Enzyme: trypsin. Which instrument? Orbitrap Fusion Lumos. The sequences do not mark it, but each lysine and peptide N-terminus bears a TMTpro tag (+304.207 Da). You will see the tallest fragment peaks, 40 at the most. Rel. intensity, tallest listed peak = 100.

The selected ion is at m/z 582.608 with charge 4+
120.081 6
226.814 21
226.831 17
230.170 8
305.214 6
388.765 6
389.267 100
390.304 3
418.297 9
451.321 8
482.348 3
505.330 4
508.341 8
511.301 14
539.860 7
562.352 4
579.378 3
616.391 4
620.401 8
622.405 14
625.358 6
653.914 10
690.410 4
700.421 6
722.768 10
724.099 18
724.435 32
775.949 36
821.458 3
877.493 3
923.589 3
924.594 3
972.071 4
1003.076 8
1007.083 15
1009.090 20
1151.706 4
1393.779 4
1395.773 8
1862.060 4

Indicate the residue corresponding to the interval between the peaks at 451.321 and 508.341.
The separation is 57.020, consistent with glycine (G) at residue mass 57.021.

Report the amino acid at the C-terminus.
K, that is, lysine.

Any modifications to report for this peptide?
No, there is none to report.

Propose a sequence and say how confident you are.
ILKDLDEDIRGK
Match probability: 99%
Could also be: none in contention

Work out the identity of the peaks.
305.214: tag ion
389.267: y4++
390.304: a1
418.297: b1
451.321: y1
482.348: b3++
508.341: y2
511.301: y6++
539.860: b4++
625.358: y8++
653.914: b6++
775.949: b8++

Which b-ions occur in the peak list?
b1, b3, b4, b6 and b8.

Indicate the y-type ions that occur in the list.
y1, y2, y4, y6 and y8.

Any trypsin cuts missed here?
The missed-cleavage count is 2, with no cut after K3 and R10.